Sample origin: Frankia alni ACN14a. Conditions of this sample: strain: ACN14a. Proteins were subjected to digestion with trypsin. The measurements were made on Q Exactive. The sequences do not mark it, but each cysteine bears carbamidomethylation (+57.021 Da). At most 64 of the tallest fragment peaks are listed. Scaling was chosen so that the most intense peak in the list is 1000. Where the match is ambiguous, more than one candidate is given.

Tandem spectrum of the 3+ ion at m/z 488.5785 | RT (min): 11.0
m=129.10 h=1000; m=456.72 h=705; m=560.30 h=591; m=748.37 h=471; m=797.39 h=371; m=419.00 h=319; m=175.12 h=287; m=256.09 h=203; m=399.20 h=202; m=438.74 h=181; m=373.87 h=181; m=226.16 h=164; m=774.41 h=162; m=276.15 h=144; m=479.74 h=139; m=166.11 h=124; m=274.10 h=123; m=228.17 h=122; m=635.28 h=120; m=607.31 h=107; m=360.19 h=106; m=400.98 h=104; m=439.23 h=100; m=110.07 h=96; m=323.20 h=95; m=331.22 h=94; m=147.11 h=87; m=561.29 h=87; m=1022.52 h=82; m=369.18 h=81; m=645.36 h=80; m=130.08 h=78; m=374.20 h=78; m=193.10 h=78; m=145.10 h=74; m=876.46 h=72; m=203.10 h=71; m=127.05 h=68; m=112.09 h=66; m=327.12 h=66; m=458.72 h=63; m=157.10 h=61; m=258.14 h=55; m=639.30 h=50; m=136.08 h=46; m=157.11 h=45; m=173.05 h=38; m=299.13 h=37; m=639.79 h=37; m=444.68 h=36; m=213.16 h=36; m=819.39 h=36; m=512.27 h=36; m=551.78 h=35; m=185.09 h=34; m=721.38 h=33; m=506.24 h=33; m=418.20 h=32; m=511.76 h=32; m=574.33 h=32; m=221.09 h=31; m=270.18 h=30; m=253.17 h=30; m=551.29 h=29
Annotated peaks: H immonium 110.07, R-17 immonium 112.09, y1-18 157.11, b2 173.05, y1 175.12, b3-18 256.09, b3 274.10, b4-18 327.12, y3 399.20, y9^2+ 511.76, y9^2+ isotope 512.27, y10-18^2+ 551.29, y10-17^2+ 551.78, y10^2+ 560.30, y7 797.39, y9 1022.52
Matches: {"GDTAPPKPSVDHSR": "99%"}
Modifications: none
Calculated mass: 1462.7165 Da
Precursor mass error: -1.9 ppm
Backbone bonds with an ion: 7 of 13
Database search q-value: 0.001
Species: Frankia alni